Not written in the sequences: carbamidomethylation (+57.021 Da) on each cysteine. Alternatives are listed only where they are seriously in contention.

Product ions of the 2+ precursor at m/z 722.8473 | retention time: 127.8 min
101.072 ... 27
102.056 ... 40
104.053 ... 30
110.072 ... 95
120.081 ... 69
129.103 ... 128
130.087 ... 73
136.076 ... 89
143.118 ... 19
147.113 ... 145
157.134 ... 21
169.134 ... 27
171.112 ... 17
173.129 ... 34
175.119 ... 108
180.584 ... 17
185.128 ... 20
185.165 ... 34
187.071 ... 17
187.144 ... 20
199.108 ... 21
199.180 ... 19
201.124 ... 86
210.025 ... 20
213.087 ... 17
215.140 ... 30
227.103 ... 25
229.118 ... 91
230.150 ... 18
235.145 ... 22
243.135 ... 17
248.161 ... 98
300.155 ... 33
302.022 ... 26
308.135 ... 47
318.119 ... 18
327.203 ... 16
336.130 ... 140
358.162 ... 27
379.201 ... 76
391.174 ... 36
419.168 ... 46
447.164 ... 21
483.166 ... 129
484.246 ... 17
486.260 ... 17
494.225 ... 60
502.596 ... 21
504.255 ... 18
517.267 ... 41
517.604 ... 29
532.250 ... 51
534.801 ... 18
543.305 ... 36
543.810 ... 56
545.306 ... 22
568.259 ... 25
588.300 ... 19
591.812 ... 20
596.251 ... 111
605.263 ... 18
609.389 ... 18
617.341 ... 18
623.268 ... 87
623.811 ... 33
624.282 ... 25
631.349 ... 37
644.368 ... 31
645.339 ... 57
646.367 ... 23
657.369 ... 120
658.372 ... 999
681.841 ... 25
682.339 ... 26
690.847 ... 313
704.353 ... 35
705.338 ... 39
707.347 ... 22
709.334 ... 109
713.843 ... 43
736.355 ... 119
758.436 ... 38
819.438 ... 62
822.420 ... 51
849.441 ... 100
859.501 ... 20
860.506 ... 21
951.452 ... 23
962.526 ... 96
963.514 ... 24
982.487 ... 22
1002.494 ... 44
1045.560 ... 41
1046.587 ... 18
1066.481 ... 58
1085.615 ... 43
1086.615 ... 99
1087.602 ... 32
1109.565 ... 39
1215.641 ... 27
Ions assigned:
ion	m/z
y1	147.113
y2	248.161
y3	379.201
y4	494.225
y5	623.268
y6	736.355
y7	849.441
y8	962.526
y9	1109.565
y10^2+	623.811
b3	336.130
b4	483.166
b5	596.251
b6	709.334
b7	822.420
b8	951.452
b9	1066.481
y1-18	129.103
y1-17	130.087
y2-18	230.150
y5-18	605.263
y9-64	1045.560
y10-64^2+	591.812
b3-18	318.119
b4-64	419.168
b5-64	532.250
b6-64	645.339
b9-64	1002.494
a3	308.135
a5	568.259
parent-64^2+	690.847
parent-18^2+	713.843
int(IED)	358.162
immonium Q	101.072
immonium E	102.056
immonium M	104.053
immonium H	110.072
ID: (pyro)-QSHM(ox)LLIEDMTK
Reliability: confident
Molecular formula: C61H101N15O21S2
Calculated monoisotopic mass: 1443.6738 Da
Precursor mass error: +4.3 ppm
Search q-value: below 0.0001
From protein: Titin (TTN, Q8WZ42)
Position in protein: 2408-2419
Residues whose order the peaks leave open: Q1-S2

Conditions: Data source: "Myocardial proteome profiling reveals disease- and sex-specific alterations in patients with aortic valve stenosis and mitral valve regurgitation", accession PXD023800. Sample source (organism): Homo sapiens. Peptides were generated by digestion with trypsin. Acquired with HCD fragmentation.